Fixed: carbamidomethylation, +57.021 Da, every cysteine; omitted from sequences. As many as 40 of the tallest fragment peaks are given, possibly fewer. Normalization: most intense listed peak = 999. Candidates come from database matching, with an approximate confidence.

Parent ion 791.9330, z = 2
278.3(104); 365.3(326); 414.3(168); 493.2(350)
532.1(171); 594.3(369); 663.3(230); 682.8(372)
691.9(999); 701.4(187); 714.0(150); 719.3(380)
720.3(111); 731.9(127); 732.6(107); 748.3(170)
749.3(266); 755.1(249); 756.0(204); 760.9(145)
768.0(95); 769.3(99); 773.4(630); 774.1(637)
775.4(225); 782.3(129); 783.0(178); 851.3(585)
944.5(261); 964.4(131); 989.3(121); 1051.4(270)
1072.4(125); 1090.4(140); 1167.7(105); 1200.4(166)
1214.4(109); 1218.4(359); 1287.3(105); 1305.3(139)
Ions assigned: 278.3 = y2 | 365.3 = y3 | 493.2 = y5 | 594.3 = y6 | 851.3 = y9 | 964.4 = y10 | 1051.4 = y11 | 1214.4 = y12 | 691.9 = y14^2 | 532.1 = b5 | 989.3 = b10 | 1090.4 = b11 | 1218.4 = b13 | 1305.3 = b14 | 682.8 = y14-18^2 | 1072.4 = b11-18 | 1200.4 = b13-18 | 783.0 = precursor-18^2
Putative IDs: {"LSPAYSLGSLTGASPR[+6.0201]": "firm, 99%"}
PTMs: a heavy SILAC label on R16; Molecular formula: C63[13C]6H113N19O23; Precursor error: +3.6 ppm; Share of listed intensity explained: 51%; Backbone bonds with an ion: 9 of 15; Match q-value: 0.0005; Protein: Pleckstrin homology-like domain family B member 1 (Phldb1, Q6PDH0); Residues: 540-555; Precursor neutral mass: 1581.851 Da; Residues whose order the peaks leave open: L1-S2, P3-A4, G8-L10, G12-A13, P15-R16

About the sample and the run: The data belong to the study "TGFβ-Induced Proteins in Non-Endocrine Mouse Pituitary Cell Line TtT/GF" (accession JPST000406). Biological source: Mus musculus. Conditions of this sample: strain: TtT/GF; material: cultured cells; silac mix: vehicle (light) and SB431542 TGFβ receptor I inhibitor (heavy); fraction: fraction 22. The peptides result from digestion with trypsin. Spectra from LTQ Orbitrap. Fragment tolerance: 0.5 m/z.